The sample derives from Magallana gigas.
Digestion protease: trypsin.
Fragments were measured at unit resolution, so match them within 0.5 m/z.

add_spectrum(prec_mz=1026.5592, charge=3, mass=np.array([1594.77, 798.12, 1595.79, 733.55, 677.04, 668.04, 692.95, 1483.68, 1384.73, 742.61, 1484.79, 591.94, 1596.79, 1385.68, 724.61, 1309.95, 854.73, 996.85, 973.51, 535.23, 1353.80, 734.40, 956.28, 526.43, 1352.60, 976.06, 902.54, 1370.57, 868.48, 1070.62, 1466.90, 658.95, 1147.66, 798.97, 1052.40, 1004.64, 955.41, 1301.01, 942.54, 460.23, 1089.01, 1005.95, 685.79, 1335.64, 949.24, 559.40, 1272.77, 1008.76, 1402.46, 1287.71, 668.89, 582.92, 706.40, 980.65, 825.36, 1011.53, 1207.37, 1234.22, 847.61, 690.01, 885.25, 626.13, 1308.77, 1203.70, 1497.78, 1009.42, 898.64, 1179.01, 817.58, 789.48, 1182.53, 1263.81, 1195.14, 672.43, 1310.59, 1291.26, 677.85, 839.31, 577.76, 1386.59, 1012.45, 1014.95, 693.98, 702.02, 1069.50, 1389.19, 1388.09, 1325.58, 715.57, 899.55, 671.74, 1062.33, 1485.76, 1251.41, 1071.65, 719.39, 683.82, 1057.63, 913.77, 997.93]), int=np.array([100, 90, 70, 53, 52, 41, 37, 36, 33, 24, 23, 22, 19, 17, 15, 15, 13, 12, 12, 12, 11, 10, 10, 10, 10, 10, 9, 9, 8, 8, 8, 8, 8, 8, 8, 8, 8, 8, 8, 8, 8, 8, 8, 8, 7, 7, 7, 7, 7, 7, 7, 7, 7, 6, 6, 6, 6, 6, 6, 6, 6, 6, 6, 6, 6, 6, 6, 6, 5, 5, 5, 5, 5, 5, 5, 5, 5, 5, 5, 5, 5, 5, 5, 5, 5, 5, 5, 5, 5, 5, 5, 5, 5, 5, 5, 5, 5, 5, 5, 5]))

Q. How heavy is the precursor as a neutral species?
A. In daltons, 3076.656, from (m/z − 1.00728) × 3.

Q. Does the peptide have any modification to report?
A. The answer is no.

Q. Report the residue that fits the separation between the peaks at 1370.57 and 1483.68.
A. Observed difference: 113.11. Matching residue: leucine or isoleucine (L/I). Residue mass: 113.08.

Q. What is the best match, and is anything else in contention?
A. QLDRPTMINISTIPLPSNLATELVGEVR 0.99

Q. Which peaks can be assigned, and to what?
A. y4 = 460.23, b9^2+ = 535.23, y5 = 559.40, b10^2+ = 591.94, y6 = 672.43, y13^2+ = 692.95, b13^2+ = 742.61, y15^2+ = 798.12, b7-NH3 = 825.36, b15^2+ = 847.61, y16^2+ = 854.73, y8 = 902.54, y9 = 973.51, b18^2+ or y19-NH3^2+ = 996.85, b22^2+ = 1203.70, y12 = 1287.71, b24^2+ = 1309.95, b12 = 1370.57, y13 = 1384.73, y13 isotope = 1385.68, b13 = 1483.68, b13 isotope = 1484.79, y14 = 1497.78, y15 = 1594.77, y15 isotope = 1595.79

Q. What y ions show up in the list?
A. y4, y5, y6, y8, y9, y12, y13, y14, y15 and y16.

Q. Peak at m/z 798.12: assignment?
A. m/z 798.12 corresponds to y15^2+, i.e. the last 15 residues (PLPSNLATELVGEVR), charge 2+.